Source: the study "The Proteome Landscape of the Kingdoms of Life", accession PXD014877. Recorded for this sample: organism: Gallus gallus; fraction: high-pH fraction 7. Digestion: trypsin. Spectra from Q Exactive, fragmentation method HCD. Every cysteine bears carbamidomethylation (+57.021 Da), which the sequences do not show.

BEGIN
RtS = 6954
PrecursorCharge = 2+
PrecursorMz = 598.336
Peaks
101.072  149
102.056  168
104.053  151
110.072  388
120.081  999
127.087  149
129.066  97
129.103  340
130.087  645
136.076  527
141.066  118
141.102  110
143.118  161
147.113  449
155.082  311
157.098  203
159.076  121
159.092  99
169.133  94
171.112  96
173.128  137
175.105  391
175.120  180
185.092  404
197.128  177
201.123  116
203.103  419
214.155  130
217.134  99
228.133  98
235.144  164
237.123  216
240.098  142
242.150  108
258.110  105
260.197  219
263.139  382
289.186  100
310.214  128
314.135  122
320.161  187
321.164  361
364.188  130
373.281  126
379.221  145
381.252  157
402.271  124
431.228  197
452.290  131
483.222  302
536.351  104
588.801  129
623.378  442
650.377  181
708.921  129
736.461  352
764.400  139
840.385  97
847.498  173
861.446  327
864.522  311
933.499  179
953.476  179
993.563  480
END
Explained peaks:
ion	m/z
imm Q	101.072
imm E	102.056
y1-18	129.103
y1-17	130.087
imm Y	136.076
y1	147.113
a2	175.105
b2-18	185.092
b2	203.103
y2	260.197
b3-18	314.135
int(LSY)	364.188
y3	373.281
y4	536.351
y5	623.378
y6	736.461
y7-17	847.498
y7	864.522
y8	993.563
Ranked matches:
#1 TTEQLSYLLK	highly likely, 90%
Mods: none | Monoisotopic mass: 1194.6496 Da | Intensity explained: 42% | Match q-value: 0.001 | Source protein: Zinc finger MYND-type containing 8 (ZMYND8, A0A8V1A2C7) | Position in protein: 177-186 | Protein's organism: Gallus gallus | Measured neutral mass: 1194.657 Da | Specificity: one end was not made by the enzyme | Order not shown by the fragments: none